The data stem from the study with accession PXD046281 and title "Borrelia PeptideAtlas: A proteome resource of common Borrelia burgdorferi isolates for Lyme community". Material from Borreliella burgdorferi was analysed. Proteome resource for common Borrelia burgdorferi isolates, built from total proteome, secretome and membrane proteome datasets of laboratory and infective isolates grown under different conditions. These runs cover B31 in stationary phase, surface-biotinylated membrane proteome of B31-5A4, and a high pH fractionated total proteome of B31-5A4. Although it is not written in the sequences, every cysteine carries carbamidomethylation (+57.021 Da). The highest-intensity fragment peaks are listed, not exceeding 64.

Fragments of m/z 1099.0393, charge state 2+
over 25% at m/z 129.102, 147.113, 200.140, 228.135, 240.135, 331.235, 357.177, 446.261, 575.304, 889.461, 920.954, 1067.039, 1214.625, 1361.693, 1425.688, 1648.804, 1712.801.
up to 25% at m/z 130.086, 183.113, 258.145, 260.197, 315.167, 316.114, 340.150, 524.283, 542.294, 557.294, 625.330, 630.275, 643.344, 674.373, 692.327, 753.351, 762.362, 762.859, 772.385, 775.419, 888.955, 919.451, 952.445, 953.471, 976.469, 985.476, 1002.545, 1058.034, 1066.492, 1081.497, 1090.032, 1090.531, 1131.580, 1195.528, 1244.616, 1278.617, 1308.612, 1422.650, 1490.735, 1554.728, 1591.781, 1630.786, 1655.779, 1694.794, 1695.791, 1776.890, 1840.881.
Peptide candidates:
1. NIEKGTEFM(+15.99)EINTVEDAIK (99%)
Modified residues: oxidation on M9 | Monoisotopic mass: 2196.0620 Da | Share of listed intensity explained: 95% | Measured neutral mass: 2196.064 Da
Peak labels: y1-H2O 129.102 | y1-NH3 130.086 | y1 147.113 | a2 200.140 | b2 228.135 | internal EK-H2O 240.135 | internal EK 258.145 | y2 260.197 | internal EKG 315.167 | internal EDA 316.114 | y3 331.235 | b3-NH3 340.150 | b3 357.177 | y4 446.261 | b5-H2O 524.283 | b5 542.294 | y5-H2O 557.294 | y5 575.304 | b6-H2O 625.330 | b6 643.344 | y6 674.373 | b13-H2O++ 753.351 | b13++ 762.362 | b13++ isotope 762.859 | b7 772.385 | y7 775.419 | y16-CH4SO++ 888.955 | y8 889.461 | b8 919.451 | y16++ 920.954 | y17-CH4SO++ 953.471 | y17-H2O++ 976.469 | y17++ 985.476 | y9 1002.545 | b9 1066.492 | prec-CH4SO++ 1067.039 | prec-H2O++ 1090.032 | prec-NH3++ 1090.531 | y10 1131.580 | b10 1195.528 | y11-CH4SO 1214.625 | b11-CH4SO 1244.616 | y11 1278.617 | b11 1308.612 | y12-CH4SO 1361.693 | b12 1422.650 | y12 1425.688 | y13-CH4SO 1490.735 | y13 1554.728 | y14-CH4SO 1591.781 | y15-CH4SO 1648.804 | y14 1655.779 | y15-H2O 1694.794 | y15-NH3 1695.791 | y15 1712.801 | y16-CH4SO 1776.890